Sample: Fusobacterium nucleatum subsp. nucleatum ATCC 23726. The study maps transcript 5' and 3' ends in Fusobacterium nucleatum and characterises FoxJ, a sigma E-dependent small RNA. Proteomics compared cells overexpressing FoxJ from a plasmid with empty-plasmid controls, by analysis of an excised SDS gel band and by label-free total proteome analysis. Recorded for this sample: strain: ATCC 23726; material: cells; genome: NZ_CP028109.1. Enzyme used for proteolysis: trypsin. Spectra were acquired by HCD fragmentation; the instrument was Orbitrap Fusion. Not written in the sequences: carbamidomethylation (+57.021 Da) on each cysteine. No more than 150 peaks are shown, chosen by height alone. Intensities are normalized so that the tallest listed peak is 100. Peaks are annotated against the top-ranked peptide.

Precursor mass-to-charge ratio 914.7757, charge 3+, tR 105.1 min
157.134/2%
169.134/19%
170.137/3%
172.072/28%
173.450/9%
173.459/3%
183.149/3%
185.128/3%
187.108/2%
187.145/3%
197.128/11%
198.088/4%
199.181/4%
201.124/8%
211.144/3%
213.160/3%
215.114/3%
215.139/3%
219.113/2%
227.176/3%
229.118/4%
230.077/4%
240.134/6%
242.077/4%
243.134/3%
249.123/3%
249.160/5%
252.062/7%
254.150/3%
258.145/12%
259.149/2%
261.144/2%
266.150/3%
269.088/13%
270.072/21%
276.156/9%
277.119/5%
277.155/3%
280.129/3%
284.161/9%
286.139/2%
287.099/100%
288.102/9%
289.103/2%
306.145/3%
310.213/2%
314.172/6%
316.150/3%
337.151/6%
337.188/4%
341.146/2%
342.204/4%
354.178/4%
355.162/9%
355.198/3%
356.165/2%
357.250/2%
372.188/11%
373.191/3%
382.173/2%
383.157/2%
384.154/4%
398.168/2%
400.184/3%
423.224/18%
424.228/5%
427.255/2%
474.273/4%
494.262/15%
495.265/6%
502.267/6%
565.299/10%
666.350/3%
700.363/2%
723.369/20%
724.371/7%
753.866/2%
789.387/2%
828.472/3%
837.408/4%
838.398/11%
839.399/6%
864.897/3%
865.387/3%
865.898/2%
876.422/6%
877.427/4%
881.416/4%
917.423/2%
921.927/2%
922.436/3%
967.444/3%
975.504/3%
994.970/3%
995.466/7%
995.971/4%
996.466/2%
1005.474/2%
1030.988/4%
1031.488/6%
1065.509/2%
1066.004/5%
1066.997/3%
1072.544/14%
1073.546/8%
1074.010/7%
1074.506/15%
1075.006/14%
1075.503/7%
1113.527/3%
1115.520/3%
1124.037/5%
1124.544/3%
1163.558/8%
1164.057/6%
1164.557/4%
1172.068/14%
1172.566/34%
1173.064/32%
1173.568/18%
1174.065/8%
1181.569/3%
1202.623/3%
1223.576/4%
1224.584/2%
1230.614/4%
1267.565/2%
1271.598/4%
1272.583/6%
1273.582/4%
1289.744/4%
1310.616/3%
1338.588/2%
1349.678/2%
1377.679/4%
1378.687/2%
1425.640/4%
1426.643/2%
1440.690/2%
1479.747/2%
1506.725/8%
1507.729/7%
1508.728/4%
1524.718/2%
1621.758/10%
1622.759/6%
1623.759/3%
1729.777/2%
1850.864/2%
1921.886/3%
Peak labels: 276.156 [y2], 423.224 [y3], 494.262 [y4], 565.299 [y5], 666.350 [y6], 723.369 [y7], 837.408 [y8], 1113.527 [y10], 1271.598 [y12], 864.897 [y16 2+], 994.970 [y18 2+], 1074.010 [y20 2+], 1172.068 [y22 2+], 172.072 [b2], 287.099 [b3], 400.184 [b4], 258.145 [y2-H2O], 1163.558 [y22-NH3 2+], 269.088 [b3-H2O], 270.072 [b3-NH3], 382.173 [b4-H2O], 383.157 [b4-NH3], 372.188 [a4], 169.134 [internal-PV-CO], 183.149 [internal-LP-CO], 187.108 [internal-VS], 197.128 [internal-PV], 201.124 [internal-DL-CO], 211.144 [internal-LP], 219.113 [internal-AF], 229.118 [internal-DL], 230.077 [internal-ND], 249.123 [internal-TF], 266.150 [internal-PVS-H2O], 277.119 [internal-FE], 284.161 [internal-PVS], 306.145 [internal-SAF], 310.213 [internal-LPV], 355.198 [internal-PVSA], 502.267 [internal-PVSAF], 170.137 [internal-PV-CO iso1], 259.149 [y2-H2O iso1], 288.102 [b3 iso1], 289.103 [b3 iso2], 373.191 [a4 iso1], 424.228 [y3 iso1], 495.265 [y4 iso1], 724.371 [y7 iso1], 1074.506 [y20 2+ iso1], 1075.006 [y20 2+ iso2], 1075.503 [y20 2+ iso3], 1164.057 [y22-NH3 2+ iso1], 1164.557 [y22-NH3 2+ iso2], 1172.566 [y22 2+ iso1], 1173.064 [y22 2+ iso2], 1173.568 [y22 2+ iso3]
Best hit: GNDLPVSAFLGREDGTFENGTAAFEK
How sure: 99%
PTMs: none | Monoisotopic mass: 2741.2933 Da | Mass error: +4.4 ppm | Cleavages seen: 15 of 25 | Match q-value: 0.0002 | From protein: Pyruvate synthase (nifJ, D5RDA3) | Position in protein: 663-688 | Species: Fusobacterium nucleatum | Precursor neutral mass: 2741.305 Da